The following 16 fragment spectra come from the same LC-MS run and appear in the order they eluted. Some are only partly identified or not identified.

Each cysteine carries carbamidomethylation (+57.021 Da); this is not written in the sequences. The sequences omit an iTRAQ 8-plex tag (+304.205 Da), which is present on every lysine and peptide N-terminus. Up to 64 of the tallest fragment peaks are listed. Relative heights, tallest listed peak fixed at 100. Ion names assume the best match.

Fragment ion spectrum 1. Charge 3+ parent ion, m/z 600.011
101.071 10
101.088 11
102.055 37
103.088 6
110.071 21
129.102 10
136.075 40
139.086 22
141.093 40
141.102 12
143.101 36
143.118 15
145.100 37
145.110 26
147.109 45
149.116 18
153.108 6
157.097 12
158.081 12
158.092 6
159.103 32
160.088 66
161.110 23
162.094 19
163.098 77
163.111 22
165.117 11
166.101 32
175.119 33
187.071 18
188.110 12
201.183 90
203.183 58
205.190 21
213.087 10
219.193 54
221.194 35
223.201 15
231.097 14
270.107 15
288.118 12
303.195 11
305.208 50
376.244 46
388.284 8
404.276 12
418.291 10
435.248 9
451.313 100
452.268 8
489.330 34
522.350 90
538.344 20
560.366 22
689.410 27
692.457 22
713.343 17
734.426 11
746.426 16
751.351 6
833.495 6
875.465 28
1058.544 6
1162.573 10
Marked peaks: y1 451.31 | y2 522.35 | y4 692.46 | b1 376.24 | b2 489.33 | b3 560.37 | b4 689.41 | b5 746.43 | b6 875.47 | b9 1162.57 | GET-H2O internal 270.11 | GET internal 288.12 | imm. E 102.06 | cleaved tag 305.21
Best candidate: ALAEGETEGIAK isolated at M+1
Match probability: 0.99
Bonds covered: 10 of 11 | Protein match: Dihydrolipoyl dehydrogenase (MAE_50450, B0JWY0) | Precursor neutral mass: 1797.011 Da (M+1 peak)

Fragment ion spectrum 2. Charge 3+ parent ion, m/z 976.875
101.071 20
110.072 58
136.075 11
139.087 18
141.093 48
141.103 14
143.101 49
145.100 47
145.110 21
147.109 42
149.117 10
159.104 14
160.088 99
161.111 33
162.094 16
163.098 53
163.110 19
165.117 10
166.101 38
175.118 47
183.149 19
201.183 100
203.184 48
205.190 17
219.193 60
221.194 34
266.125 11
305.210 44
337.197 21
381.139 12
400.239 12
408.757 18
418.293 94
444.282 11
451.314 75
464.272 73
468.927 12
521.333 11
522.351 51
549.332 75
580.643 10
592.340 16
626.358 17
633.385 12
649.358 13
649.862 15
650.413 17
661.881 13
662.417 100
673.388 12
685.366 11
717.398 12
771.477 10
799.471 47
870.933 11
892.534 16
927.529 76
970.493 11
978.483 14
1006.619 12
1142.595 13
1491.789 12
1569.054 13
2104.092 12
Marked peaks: y1 451.31 | y2 522.35 | y3 650.41 | y5 892.53 | b1 418.29 | b2 549.33 | b3 662.42 | b4 799.47 | b4 2+ 400.24 | b5 927.53 | b5 2+ 464.27 | b9 2+ 626.36 | b10 2+ 661.88 | y3-NH3 633.39 | b11-NH3 2+ 717.40 | a2 521.33 | a4 771.48 | imm. Q 101.07 | imm. H 110.07 | cleaved tag 305.21
Best candidate: IMIHQPLGGAQGQATDIEIQAK isolated at M+1
Match probability: 0.80
Other contenders: IMIHQPLGGAQ(deam)GQATDIEIQAK - 0.10; IMIHQPLGGAQGQ(deam)ATDIEIQAK - 0.05
The 1 Da shift has two readings: isotope or deamidation.
Protein match: ATP-dependent Clp protease proteolytic subunit (clpP, B0JSW5) | Precursor neutral mass: 2927.603 Da (M+1 peak)

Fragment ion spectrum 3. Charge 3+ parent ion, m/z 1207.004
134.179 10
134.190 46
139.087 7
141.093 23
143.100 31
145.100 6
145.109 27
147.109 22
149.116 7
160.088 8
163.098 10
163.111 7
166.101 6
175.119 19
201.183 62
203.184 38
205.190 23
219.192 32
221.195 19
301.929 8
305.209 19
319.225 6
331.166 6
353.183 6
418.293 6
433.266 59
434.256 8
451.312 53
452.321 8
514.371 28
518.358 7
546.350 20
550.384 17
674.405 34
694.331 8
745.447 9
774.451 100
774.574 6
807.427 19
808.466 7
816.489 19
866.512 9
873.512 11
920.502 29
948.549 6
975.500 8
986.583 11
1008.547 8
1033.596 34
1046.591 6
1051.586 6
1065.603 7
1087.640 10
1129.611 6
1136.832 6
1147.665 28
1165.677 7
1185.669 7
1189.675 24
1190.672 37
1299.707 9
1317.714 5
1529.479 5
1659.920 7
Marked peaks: y1 451.31 | y2 550.38 | y4 808.47 | y6 1008.55 | b1 433.27 | b2 546.35 | b3 674.41 | b4 745.45 | b5 816.49 | b6 873.51 | b7 986.58 | b8 1087.64 | b10 1299.71 | b11 2+ 866.51 | y5-NH3 920.50 | a2 518.36 | cleaved tag 305.21
Best candidate: QLQAAGLTPDKYPVM(ox)SVSVAEEEVK isolated at M+1
Match probability: 0.99
Bonds covered: 14 of 24 | Protein match: ABC-type urea transport system substrate-binding protein (MAE_06220, B0JPD3) | Precursor neutral mass: 3617.990 Da (M+1 peak)

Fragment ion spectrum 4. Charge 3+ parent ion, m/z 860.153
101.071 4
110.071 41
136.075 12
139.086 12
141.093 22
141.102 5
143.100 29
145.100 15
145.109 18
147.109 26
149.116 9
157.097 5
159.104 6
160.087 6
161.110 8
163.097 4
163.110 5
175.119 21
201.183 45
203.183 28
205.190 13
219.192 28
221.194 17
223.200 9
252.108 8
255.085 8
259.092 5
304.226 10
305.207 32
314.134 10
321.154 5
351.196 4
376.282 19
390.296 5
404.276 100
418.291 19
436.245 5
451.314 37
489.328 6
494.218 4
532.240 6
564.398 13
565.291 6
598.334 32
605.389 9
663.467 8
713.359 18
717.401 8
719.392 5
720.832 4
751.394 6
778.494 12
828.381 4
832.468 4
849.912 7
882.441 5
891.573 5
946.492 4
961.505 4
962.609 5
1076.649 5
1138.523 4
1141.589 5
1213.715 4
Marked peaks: y1 451.31 | y2 564.40 | y3 663.47 | y4 778.49 | y5 891.57 | y6 962.61 | y7 1076.65 | y8 1213.72 | b1 404.28 | b4 717.40 | b12 2+ 751.39 | a1 376.28 | PTD internal 314.13 | imm. H 110.07 | cleaved tag 305.21
Best candidate: VPTDFAATSGIHNAIDVIK isolated at M+1
Match probability: 0.99
Bonds covered: 10 of 18 | Protein match: Dihydroorotate dehydrogenase (MAE_38150, B0JPR3) | Precursor neutral mass: 2577.437 Da (M+1 peak)

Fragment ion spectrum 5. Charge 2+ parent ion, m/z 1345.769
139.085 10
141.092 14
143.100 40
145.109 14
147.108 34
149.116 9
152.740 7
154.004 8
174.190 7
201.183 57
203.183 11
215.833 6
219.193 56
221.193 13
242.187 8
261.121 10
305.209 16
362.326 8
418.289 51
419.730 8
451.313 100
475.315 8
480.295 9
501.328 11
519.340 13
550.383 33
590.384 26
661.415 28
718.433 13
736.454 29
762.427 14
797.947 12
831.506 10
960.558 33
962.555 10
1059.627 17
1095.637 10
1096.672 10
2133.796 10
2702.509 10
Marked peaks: y1 451.31 | y2 550.38 | y3 736.45 | y6 1095.64 | b1 418.29 | b2 519.34 | b3 590.38 | b4 661.42 | b5 718.43 | b6 831.51 | b7 960.56 | b8 1059.63 | b13 2+ 762.43 | b14 2+ 797.95 | b2-H2O 501.33 | PY internal 261.12 | cleaved tag 305.21
Best candidate: LTAAGLEVHGGVNAPYVWVK isolated at M+1
Match probability: 0.99
Bonds covered: 13 of 19 | Protein match: LL-diaminopimelate aminotransferase (dapL, B0JUM0) | Precursor neutral mass: 2689.523 Da (M+1 peak)

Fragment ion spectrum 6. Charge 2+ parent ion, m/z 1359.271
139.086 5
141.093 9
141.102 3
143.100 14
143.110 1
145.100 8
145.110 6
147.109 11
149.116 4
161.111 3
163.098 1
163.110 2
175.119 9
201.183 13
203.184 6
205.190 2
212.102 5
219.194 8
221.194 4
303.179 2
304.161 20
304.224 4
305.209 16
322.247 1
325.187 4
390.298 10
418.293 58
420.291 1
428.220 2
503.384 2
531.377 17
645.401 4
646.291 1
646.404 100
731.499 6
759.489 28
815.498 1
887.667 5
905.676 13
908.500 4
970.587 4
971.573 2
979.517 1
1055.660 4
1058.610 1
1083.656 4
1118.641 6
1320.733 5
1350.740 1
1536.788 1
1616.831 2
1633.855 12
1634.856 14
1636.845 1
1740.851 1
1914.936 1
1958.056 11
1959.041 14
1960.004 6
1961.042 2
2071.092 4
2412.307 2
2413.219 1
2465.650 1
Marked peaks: y1 175.12 | y2 304.16 | y5 908.50 | y7 1118.64 | y9 1320.73 | y11 1536.79 | y12 1633.86 | y15 1958.06 | y15 2+ 979.52 | y16 2071.09 | b1 418.29 | b2 531.38 | b3 646.40 | b4 759.49 | b6 970.59 | b7 1083.66 | y12-NH3 1616.83 | a1 390.30 | a2 503.38 | PN internal 212.10 | LPN internal 325.19 | cleaved tag 305.21 | y12 13C 1634.86
Best candidate: ILDLPNLPSETTPIGKDER isolated at M+1
Match probability: 0.99
Bonds covered: 12 of 18 | Protein match: Serine--tRNA ligase (serS, B0JTT9) | Precursor neutral mass: 2716.527 Da (M+1 peak)

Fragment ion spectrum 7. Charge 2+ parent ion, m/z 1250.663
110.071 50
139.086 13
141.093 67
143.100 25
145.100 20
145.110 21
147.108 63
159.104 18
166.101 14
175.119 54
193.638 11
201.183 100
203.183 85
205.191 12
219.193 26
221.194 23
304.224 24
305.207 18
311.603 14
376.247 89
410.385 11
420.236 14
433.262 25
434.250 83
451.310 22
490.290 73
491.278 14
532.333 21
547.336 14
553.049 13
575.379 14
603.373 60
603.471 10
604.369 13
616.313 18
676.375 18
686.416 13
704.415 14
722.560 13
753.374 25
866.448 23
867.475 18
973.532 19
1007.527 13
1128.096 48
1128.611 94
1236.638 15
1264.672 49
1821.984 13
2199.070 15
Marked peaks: y1 175.12 | y5 616.31 | y6 753.37 | y7 866.45 | y10 1264.67 | b1 376.25 | b2 490.29 | b3 603.37 | b4 704.42 | b7 1007.53 | b4-H2O 686.42 | a3 575.38 | imm. H 110.07
Best candidate: ANLTTSDIDWLVLHQANQR isolated at M+1
Match probability: 0.99
Bonds covered: 10 of 18 | Protein match: Beta-ketoacyl-[acyl-carrier-protein] synthase III (fabH, B0JXE2) | Precursor neutral mass: 2499.311 Da (M+1 peak)

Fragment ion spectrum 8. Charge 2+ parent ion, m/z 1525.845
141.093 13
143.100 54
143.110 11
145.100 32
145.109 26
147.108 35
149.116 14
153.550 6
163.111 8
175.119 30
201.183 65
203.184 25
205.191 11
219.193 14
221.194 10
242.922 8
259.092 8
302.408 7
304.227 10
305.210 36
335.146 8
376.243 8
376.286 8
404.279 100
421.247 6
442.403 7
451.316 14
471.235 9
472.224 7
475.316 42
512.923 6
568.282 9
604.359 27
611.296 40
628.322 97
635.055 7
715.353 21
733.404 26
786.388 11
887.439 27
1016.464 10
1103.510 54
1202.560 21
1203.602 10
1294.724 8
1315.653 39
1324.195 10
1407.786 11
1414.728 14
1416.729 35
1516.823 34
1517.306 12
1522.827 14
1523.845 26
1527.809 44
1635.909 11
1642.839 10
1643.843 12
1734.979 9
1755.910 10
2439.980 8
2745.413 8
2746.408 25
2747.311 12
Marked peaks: y1 175.12 | y2 335.15 | y5 628.32 | y6 715.35 | y7 786.39 | y8 887.44 | y9 1016.46 | y10 1103.51 | y11 1202.56 | y12 1315.65 | y13 1414.73 | y14 1527.81 | y15 1642.84 | y16 1755.91 | b1 404.28 | b2 475.32 | b3 604.36 | b4 733.40 | b6 1294.72 | b8 1522.83 | b9 1635.91 | b10 1734.98 | y5-NH3 611.30 | a1 376.29 | precursor-NH3 2+ 1516.82 | EE internal 259.09 | cleaved tag 305.21 | y15 13C 1643.84
Best candidate: VAEEKELDLVLVSETASPPVCR isolated at M+1
Match probability: 0.99
Bonds covered: 18 of 21 | Protein match: Translation initiation factor IF-3 (infC, B0JKQ1) | Precursor neutral mass: 3049.675 Da (M+1 peak)

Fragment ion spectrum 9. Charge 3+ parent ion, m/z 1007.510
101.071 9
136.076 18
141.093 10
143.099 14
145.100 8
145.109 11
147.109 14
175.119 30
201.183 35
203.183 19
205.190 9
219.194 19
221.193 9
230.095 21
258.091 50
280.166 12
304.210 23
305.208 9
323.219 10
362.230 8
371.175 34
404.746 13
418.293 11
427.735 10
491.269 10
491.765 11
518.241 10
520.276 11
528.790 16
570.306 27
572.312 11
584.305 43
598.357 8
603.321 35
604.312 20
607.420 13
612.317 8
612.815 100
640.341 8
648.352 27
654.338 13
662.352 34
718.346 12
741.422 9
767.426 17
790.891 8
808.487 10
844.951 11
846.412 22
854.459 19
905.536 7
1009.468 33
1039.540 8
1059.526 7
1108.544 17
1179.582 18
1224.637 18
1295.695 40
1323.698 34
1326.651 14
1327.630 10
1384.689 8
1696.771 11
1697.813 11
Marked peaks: y1 175.12 | y6 603.32 | y7 718.35 | y8 846.41 | y9 1009.47 | y10 1108.54 | y11 1179.58 | y12 1326.65 | b4 854.46 | b4 2+ 427.74 | b5 2+ 491.77 | b6 1039.54 | b6 2+ 520.28 | b7 2+ 584.31 | b8 1224.64 | b8 2+ 612.82 | b9 1323.70 | b9 2+ 662.35 | b11 2+ 790.89 | b8-NH3 2+ 604.31 | a9 1295.70 | PC-CO internal 230.10 | PC internal 258.09 | PCL internal 371.18 | PCLF internal 518.24 | imm. Q 101.07 | imm. Y 136.08
Best candidate: RTYEQGQGVPCLFAVYQDATGQAR isolated at M+1
Match probability: 0.99
Bonds covered: 15 of 23 | Protein match: Ketol-acid reductoisomerase (NADP(+)) (ilvC, B0JRP2) | Precursor neutral mass: 3019.508 Da (M+1 peak)

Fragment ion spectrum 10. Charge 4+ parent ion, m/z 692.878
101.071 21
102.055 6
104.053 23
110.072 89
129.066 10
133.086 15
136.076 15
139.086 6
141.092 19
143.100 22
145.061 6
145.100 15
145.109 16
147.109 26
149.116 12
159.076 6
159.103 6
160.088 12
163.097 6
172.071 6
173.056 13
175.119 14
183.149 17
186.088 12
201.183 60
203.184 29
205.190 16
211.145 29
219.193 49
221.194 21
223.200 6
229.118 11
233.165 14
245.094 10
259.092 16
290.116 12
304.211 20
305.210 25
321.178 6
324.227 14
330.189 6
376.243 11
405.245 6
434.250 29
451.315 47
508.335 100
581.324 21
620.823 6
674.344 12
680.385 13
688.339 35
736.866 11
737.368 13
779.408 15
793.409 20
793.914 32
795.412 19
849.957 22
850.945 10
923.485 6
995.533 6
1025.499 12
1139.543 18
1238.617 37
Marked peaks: y1 451.32 | y2 508.34 | b1 434.25 | b2 581.32 | b3 680.39 | b4 795.41 | b6 1025.50 | b7 1139.54 | b8 1238.62 | b9 2+ 688.34 | b10 2+ 736.87 | b11 2+ 793.41 | b12 2+ 849.96 | b13 2+ 923.49 | PLL internal 324.23 | imm. Q 101.07 | imm. E 102.06 | imm. H 110.07 | cleaved tag 305.21 | b10 2+ 13C 737.37 | b11 2+ 13C 793.91
Best candidate: EFVDTENVHPLLFLDGQGK isolated at M+2
Match probability: 0.95
Bonds covered: 14 of 18 | Protein match: DUF4334 domain-containing protein (MAE_58360, B0JIV0) | Precursor neutral mass: 2767.483 Da (M+2 peak)

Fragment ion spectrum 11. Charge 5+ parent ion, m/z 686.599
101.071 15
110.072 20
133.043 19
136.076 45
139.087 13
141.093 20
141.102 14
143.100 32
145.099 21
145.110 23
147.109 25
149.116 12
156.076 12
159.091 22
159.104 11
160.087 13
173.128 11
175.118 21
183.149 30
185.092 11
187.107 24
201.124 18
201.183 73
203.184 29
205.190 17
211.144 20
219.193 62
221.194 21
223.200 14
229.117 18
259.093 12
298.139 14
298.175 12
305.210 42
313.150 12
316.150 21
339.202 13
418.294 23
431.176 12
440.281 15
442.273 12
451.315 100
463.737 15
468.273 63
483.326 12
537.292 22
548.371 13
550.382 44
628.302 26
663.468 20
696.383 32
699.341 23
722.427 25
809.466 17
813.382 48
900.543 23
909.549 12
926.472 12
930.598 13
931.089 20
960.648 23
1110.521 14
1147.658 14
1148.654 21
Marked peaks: y1 451.32 | y2 550.38 | y3 663.47 | y11 2+ 930.60 | b1 468.27 | b2 628.30 | b3 699.34 | b4 813.38 | b5 926.47 | b7-H2O 1110.52 | a1 440.28 | IDS-H2O internal 298.14 | PSI internal 298.18 | IDS internal 316.15 | PIQ internal 339.20 | DSLD internal 431.18 | PIQKE internal 900.54 | imm. Q 101.07 | imm. C(cam) 133.04 | imm. Y 136.08 | cleaved tag 305.21
Best candidate: YCANIDSLDVLPIQKEPSILVK isolated at M+1
Match probability: 0.90
Bonds covered: 9 of 21 | Protein match: Probable 2-phosphosulfolactate phosphatase (comB, B0JV88) | Precursor neutral mass: 3427.959 Da (M+1 peak)

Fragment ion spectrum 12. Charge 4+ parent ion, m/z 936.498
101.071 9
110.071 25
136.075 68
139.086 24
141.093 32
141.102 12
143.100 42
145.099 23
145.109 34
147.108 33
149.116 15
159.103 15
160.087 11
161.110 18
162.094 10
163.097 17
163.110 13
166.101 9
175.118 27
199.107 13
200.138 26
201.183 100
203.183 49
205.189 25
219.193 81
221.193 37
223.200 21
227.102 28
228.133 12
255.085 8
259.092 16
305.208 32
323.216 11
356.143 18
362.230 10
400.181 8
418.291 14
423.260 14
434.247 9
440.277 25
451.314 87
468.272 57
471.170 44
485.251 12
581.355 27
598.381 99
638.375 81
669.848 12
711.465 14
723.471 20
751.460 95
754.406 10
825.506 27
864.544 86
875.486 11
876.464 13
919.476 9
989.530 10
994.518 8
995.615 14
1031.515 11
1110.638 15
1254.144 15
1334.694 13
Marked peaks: y1 451.31 | y2 598.38 | y3 711.47 | y4 825.51 | y6 995.62 | y7 1110.64 | b1 468.27 | b2 581.36 | b3 638.38 | b4 751.46 | b5 864.54 | b9 1334.69 | a1 440.28 | PEE internal 356.14 | N(deam)GIN internal 400.18 | PEED internal 471.17 | imm. Q 101.07 | imm. Y 136.08 | cleaved tag 305.21
Best candidate: YIGILPEEDYEQGKDCIN(deam)GINIFK isolated at M+1
Match probability: 0.85
Other contenders: YIGILPEEDYEQ(deam)GKDCIN(deam)GINIFK - 0.05
The 1 Da shift has two readings: isotope or deamidation.
Bonds covered: 12 of 23 | Protein match: Heat shock protein DnaJ-like (MAE_24530, B0JHC3) | Precursor neutral mass: 3741.963 Da (M+1 peak)

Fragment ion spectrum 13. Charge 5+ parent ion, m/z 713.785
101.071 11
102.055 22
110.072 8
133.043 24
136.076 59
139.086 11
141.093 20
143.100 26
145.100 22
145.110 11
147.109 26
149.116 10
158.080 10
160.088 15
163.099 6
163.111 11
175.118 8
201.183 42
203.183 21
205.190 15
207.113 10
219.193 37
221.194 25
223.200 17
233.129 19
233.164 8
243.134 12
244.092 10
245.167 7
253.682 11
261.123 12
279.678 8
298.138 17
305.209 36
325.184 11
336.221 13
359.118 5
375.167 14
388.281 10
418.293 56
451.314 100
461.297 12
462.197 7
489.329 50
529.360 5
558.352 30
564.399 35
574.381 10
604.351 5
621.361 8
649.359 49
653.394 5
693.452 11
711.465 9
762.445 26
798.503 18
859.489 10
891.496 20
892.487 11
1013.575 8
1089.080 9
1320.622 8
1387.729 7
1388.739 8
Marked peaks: y1 451.31 | y2 564.40 | y3 711.47 | y4 798.50 | y6 1013.58 | y9 1387.73 | b1 418.29 | b2 489.33 | b3 649.36 | b4 762.45 | b5 891.50 | b10 1320.62 | y3-H2O 693.45 | a3 621.36 | GAD internal 244.09 | GADD internal 359.12 | PYNS internal 462.20 | imm. Q 101.07 | imm. E 102.06 | imm. C(cam) 133.04 | imm. Y 136.08 | cleaved tag 305.21 | y9 13C 1388.74
Best candidate: LACLEAGADDYFLKPYNSQSFLK isolated at M+2
Match probability: 0.85
Other contenders: LACLEAGADDYFLKPYN(deam)SQSFLK isolated at M+1 - 0.15
The 1 Da shift has two readings: isotope or deamidation.
Bonds covered: 12 of 22 | Protein match: Two-component response regulator OmpR subfamily (MAE_15900, B0JV78) | Precursor neutral mass: 3563.889 Da (M+2 peak)

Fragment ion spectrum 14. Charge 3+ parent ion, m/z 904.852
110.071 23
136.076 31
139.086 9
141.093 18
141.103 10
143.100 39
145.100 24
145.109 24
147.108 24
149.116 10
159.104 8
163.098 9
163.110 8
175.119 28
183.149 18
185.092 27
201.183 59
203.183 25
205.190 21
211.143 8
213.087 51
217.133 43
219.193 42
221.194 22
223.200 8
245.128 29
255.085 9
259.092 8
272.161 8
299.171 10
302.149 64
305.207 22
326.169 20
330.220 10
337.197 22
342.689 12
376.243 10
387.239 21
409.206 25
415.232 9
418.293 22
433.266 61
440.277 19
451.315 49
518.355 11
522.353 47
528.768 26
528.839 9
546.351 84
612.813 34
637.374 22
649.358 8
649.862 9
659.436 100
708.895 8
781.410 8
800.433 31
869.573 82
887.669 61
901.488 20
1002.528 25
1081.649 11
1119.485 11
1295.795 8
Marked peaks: y1 451.32 | y2 522.35 | y3 637.37 | y4 800.43 | y5 901.49 | y6 1002.53 | y10 2+ 708.90 | b1 433.27 | b2 546.35 | b3 659.44 | b5 869.57 | b7 1081.65 | b9 1295.80 | a2 518.36 | GLT internal 272.16 | PFG internal 302.15 | IPD internal 326.17 | PFGL internal 415.23 | imm. Y 136.08
Best candidate: QILPIPDLTPFGLTTYDAK isolated at M+1
Match probability: 0.99
Bonds covered: 12 of 18 | Protein match: Arylsulfatase like (MAE_60180, B0JJY6) | Precursor neutral mass: 2711.534 Da (M+1 peak)

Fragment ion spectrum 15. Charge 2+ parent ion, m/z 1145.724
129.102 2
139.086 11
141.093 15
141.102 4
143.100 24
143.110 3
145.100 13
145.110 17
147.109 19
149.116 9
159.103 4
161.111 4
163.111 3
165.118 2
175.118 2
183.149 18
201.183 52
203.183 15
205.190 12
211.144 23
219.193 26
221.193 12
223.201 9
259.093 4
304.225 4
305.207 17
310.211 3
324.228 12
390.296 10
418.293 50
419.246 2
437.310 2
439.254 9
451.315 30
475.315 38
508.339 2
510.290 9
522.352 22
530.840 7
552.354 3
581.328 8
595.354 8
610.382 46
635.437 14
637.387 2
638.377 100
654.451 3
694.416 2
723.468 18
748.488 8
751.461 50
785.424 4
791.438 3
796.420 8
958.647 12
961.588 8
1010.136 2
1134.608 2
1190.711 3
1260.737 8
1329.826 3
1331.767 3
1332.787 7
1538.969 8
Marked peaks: y1 451.32 | y2 522.35 | y3 635.44 | y6 958.65 | y12 1538.97 | b1 418.29 | b2 475.32 | b3 638.38 | b4 751.46 | b6 961.59 | b9 1260.74 | b10 1331.77 | a1 390.30 | a3 610.38 | a4 723.47 | IP-CO internal 183.15 | IP internal 211.14 | PIV internal 310.21 | IPI internal 324.23 | PLII internal 437.31 | PIVE internal 439.25 | PIVEA internal 510.29 | PIVEAA internal 581.33 | cleaved tag 305.21
Best candidate: LGYIPIVEAAPLIIAK isolated at M+1
Match probability: 0.99
Bonds covered: 10 of 15 | Protein match: Bicarbonate transport system substrate-binding protein (MAE_19990, B0JXJ4) | Precursor neutral mass: 2289.433 Da (M+1 peak)

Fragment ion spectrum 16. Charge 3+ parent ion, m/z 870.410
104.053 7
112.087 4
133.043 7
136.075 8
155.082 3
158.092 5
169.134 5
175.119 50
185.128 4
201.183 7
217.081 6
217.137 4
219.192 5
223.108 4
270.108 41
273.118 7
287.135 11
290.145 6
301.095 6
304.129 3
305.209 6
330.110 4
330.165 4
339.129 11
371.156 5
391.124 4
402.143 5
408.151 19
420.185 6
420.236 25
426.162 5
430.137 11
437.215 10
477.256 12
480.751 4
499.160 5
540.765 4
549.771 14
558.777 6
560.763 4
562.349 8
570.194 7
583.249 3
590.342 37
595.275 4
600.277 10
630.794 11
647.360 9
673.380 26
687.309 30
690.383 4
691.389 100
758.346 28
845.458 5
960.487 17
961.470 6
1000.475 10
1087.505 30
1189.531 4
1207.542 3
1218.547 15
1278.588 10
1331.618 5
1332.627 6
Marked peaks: y1 175.12 | y2 290.15 | y3 437.22 | y4 600.28 | y5 687.31 | y6 758.35 | y8 1000.48 | y9 1087.51 | y10 1218.55 | y11 1331.62 | b1 420.24 | b2 477.26 | b3 590.34 | b4 691.39 | b6 845.46 | b7 960.49 | b9 1207.54 | b10 1278.59 | y1-NH3 158.09 | y2-NH3 273.12 | y3-NH3 420.19 | y4-NH3 583.25 | b4-H2O 673.38 | b9-H2O 1189.53 | a3 562.35 | PG internal 155.08 | AL internal 185.13 | SE internal 217.08 | PGD internal 270.11 | SEI internal 330.17 | TPGD internal 371.16 | YFD internal 426.16 | PGDC internal 430.14 | imm. M 104.05 | imm. R-NH3 112.09 | imm. C(cam) 133.04 | imm. Y 136.08 | cleaved tag 305.21 | y11 13C 1332.63
Best candidate: N(deam)GITPGDCSALMSEIASYFDR
Match probability: 0.99
Bonds covered: 17 of 20 | Protein match: Phycocyanin beta subunit (cpcB1, B0JHB5) | Precursor neutral mass: 2608.208 Da

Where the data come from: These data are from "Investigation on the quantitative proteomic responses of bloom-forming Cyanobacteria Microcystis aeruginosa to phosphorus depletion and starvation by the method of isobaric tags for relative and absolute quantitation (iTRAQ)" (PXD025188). Taxonomy: Microcystis aeruginosa. Conditions of this sample: strain: FACHB-905; material: cells; medium: BG-11 with varied phosphorus; time: 7 days; mixed conditions: phosphorus 5.4 mg/L (2 replicates), 0.054 mg/L (3 replicates), 0 mg/L (3 replicates); fraction: SCX fraction 10. Protease for the digest: trypsin. Measured on Q Exactive HF (HCD).